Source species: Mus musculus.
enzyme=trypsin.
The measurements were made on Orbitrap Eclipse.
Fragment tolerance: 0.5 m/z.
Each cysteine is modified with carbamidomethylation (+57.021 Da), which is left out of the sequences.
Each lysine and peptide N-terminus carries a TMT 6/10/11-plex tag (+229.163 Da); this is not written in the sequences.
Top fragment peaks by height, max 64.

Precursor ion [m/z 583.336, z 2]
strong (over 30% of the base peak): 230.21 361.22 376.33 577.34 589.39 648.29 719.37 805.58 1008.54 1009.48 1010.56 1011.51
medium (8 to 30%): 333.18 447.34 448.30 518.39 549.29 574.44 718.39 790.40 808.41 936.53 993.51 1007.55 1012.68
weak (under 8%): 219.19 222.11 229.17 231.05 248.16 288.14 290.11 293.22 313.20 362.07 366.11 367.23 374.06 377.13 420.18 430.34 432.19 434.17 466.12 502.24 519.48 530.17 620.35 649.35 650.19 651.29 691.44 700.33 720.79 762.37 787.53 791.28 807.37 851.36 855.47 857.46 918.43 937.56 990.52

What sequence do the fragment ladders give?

Given a precursor m/z of 583.336 and a charge of 2+, the neutral mass equals 1164.657 Da.

y ions, from the C-terminus, starting at water plus a proton (19.018):
y1 376.33: +357.31 = K(+229.16)
y2 447.34: +71.01 = A
y3 518.39: +71.05 = A
y4 589.39: +71.00 = A
y5 718.39: +129.00 = E
y6 805.58: +87.19 = S
What remains between the final y ion and the whole peptide (MH+)? 360.08 = M with the terminal +229.16

b series, N-terminal end first, starting from the mass of a proton (1.007):
b1 361.22: +360.21 = M with the terminal +229.16
b2 448.30: +87.08 = S
b3 577.34: +129.04 = E
b4 648.29: +70.95 = A
b5 719.37: +71.08 = A
b6 790.40: +71.03 = A
Between the last b ion and the whole peptide (MH+ - H2O): 357.25 = K(+229.16)

So the match is MSEAAAK, and its mass works out to 1164.658 Da.

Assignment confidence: secure
Fragment annotation: a1 = 333.18 | b1 = 361.22 | b1 M+1 = 362.07 | y1 = 376.33 | y1 M+1 = 377.13 | a2 = 420.18 | y2 = 447.34 | b2 = 448.30 | y3 = 518.39 | y3 M+1 = 519.48 | a3 = 549.29 | p-18^2+ = 574.44 | b3 = 577.34 | y4 = 589.39 | a4 = 620.35 | b4 = 648.29 | b4 M+1 = 649.35 | a5 = 691.44 | y5 = 718.39 | b5 = 719.37 | a6 = 762.37 | y6-18 = 787.53 | b6 = 790.40 | b6 M+1 = 791.28 | y6 = 805.58